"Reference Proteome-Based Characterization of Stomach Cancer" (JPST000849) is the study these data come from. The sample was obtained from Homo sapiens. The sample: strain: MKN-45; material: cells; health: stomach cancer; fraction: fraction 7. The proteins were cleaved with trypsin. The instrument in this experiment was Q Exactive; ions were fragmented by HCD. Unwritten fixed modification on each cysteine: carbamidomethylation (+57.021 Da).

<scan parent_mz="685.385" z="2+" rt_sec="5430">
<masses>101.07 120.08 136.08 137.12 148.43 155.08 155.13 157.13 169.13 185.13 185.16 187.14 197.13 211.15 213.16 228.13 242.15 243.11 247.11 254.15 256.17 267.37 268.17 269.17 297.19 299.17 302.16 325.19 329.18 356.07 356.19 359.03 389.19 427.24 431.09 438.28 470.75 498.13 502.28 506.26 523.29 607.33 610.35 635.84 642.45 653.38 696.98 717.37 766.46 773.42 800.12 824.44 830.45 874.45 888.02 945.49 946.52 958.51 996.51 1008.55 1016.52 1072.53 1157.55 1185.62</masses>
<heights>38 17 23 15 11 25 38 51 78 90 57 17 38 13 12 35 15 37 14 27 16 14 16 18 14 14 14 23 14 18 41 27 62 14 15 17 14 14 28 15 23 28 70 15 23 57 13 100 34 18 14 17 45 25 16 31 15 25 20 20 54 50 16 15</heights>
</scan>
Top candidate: LALNQISQISM(ox)K(+8)
Match probability: 99%
Matched intensity: 37%; Taxon: Homo sapiens; Measured neutral mass: 1368.755 Da
Ions assigned: 155.13 [y1]; 302.16 [y2]; 389.19 [y3]; 502.28 [y4]; 717.37 [y6]; 830.45 [y7]; 958.51 [y8]; 185.13 [b2]; 137.12 [y1-H2O]; 438.28 [y4-CH4SO]; 766.46 [y7-CH4SO]; 470.75 [y8-H2O²⁺]; 523.29 [b5-NH3]; 157.13 [a2]; 299.17 [internal-ALN]; 329.18 [internal-QIS]; 356.19 [internal-LNQ]; 101.07 [Q immonium]